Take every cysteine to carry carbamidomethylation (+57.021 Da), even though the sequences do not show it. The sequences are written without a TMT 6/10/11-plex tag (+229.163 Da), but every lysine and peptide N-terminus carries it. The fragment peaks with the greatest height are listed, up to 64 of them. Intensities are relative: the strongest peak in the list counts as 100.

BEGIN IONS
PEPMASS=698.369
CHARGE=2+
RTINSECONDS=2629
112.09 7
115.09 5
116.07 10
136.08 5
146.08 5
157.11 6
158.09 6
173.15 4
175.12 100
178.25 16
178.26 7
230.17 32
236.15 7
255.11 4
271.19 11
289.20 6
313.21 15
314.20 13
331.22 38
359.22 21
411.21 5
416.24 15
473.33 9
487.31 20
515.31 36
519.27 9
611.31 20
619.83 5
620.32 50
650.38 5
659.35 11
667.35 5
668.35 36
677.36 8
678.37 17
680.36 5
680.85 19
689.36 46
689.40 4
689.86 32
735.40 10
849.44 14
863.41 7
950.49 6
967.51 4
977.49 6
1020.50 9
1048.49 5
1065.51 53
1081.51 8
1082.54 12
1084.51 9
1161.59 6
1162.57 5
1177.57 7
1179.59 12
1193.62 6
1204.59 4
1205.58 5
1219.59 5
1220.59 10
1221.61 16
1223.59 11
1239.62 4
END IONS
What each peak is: {"y1 +R": 175.12, "y2 +R": 331.22, "y9++": 519.27, "b1 +E": 359.22, "b2 +G": 416.24, "b3 +V": 515.31, "b4 +Y": 678.37, "b5 +G": 735.40, "b6 +N": 849.44, "b7 +T": 950.49, "b8 +D": 1065.51, "b9 +R": 1221.61, "b9++": 611.31, "y1-H2O": 157.11, "y1-NH3": 158.09, "y2-H2O": 313.21, "y2-NH3": 314.20, "y9-NH3": 1020.50, "b8-NH3": 1048.49, "b9-NH3": 1204.59, "a3": 487.31, "a4": 650.38, "a9": 1193.62, "precursor-H2O++": 689.36, "precursor-NH3++": 689.86, "immonium R-NH3": 112.09, "immonium Y": 136.08, "intact tag": 230.17}
Possible peptides:
  EGVYGNTDRR | 0.99
Mods: only the fixed ones
Elemental formula: C55[13C]4H95N18[15N]O20
Bond coverage: 9 of 9
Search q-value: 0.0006
Species: Desulfitobacterium hafniense
Precursor neutral mass: 1394.723 Da
Residues whose order the peaks leave open: none

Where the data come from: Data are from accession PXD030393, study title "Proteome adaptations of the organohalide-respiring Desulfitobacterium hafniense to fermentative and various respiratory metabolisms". The sample comes from Desulfitobacterium hafniense DCB-2. Conditions of this sample: strain: DCB-2; material: cells; extract: OFF-Gel peptide fraction; fraction: 07. Protease for the digest: trypsin. Fragmentation was carried out by HCD, with Orbitrap Fusion Lumos as the instrument.